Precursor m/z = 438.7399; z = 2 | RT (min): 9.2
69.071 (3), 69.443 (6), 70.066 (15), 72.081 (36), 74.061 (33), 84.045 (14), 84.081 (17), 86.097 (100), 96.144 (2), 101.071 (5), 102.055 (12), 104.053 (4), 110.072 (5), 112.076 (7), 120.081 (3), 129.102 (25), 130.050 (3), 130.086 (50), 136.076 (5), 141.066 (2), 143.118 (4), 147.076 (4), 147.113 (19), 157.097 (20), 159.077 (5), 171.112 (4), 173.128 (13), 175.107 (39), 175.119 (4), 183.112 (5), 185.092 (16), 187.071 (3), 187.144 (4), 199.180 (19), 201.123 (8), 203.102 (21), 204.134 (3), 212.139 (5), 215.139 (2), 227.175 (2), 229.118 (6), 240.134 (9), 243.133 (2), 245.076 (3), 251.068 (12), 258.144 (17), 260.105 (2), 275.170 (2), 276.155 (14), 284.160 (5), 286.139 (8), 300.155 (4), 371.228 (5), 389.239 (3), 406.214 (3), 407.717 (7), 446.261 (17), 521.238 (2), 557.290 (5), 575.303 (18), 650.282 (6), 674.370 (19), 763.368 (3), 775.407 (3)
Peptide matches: {"TTVEGLEK": 0.99}
Mods: none; Elemental formula: C37H65N9O15; Calculated monoisotopic mass: 875.4600 Da; Precursor mass error: +6.0 ppm; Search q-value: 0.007; Precursor neutral mass: 875.465 Da; Residues the ladder does not order: none
Annotation: {"immonium V": 72.08, "a1": 74.06, "immonium E-H2O": 84.05, "immonium K-NH3": 84.08, "immonium L/I": 86.10, "immonium E": 102.06, "y1-H2O": 129.10, "y1-NH3": 130.09, "internal GL-CO": 143.12, "y1": 147.11, "internal EG-CO": 159.08, "internal GL": 171.11, "internal TV-CO": 173.13, "a2": 175.11, "internal TV-H2O": 183.11, "b2-H2O": 185.09, "internal EG": 187.07, "internal TV": 201.12, "b2": 203.10, "internal LE-CO": 215.14, "internal VE": 229.12, "internal LE": 243.13, "y2-H2O": 258.14, "y2": 276.16, "b3-H2O": 284.16, "internal VEG": 286.14, "internal EGL": 300.16, "y3-H2O": 371.23, "y3": 389.24, "y4": 446.26, "y5-H2O": 557.29, "y5": 575.30, "y6": 674.37}

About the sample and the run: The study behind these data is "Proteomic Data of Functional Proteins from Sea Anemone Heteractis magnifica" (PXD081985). Sample details: organism: Heteractis magnifica; material: tentacle tissue. The proteins had been digested by trypsin. Mass spectrometer: Q Exactive. Fragmentation method: HCD.